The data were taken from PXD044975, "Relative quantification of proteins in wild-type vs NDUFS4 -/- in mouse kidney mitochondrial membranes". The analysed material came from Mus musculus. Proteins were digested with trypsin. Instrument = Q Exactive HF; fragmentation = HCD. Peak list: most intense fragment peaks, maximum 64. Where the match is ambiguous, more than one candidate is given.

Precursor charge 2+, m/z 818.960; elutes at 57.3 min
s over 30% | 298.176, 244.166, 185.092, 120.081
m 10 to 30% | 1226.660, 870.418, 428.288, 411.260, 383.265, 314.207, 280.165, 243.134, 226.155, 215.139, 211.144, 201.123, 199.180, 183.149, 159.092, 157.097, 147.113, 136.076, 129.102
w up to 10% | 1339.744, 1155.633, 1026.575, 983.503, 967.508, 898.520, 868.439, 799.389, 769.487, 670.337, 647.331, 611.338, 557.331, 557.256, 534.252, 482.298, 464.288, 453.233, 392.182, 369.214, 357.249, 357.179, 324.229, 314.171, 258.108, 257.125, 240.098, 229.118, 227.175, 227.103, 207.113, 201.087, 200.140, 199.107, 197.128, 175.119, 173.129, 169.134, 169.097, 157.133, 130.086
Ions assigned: 298.176 [b3] | 244.166 [y2] | 185.092 [b2] | 157.097 [a2] | 129.102 [y1-H2O] | 211.144 [internal-PL] | 1226.660 [y11] | 183.149 [internal-PL-CO] | 201.123 [internal-EV-CO] | 411.260 [b4] | 280.165 [b3-H2O] | 383.265 [a4] | 199.180 [internal-LI-CO] | 147.113 [y1] | 428.288 [y4] | 243.134 [internal-LE] | 226.155 [y2-H2O] | 215.139 [internal-LE-CO] | 258.108 [internal-EQ] | 357.249 [y3] | 227.175 [internal-LI] | 130.086 [y1-NH3] | 482.298 [b5] | 1155.633 [y10] | 769.487 [y7] | 324.229 [internal-PLI] | 357.179 [internal-QEV] | 314.171 [internal-IAE] | 229.118 [internal-EV] | 240.098 [internal-EQ-H2O] | 1339.744 [y12] | 557.331 [y5] | 611.338 [b6] | 967.508 [b9] | 898.520 [y8] | 201.087 [internal-AE] | 1026.575 [y9] | 868.439 [b8] | 464.288 [b5-H2O]
Match: SPLIAEQEVLEALPK
Certainty: very high
Monoisotopic mass: 1635.9083 Da; Bonds covered: 13 of 14; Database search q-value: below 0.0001; Order taken from the database: S1-P2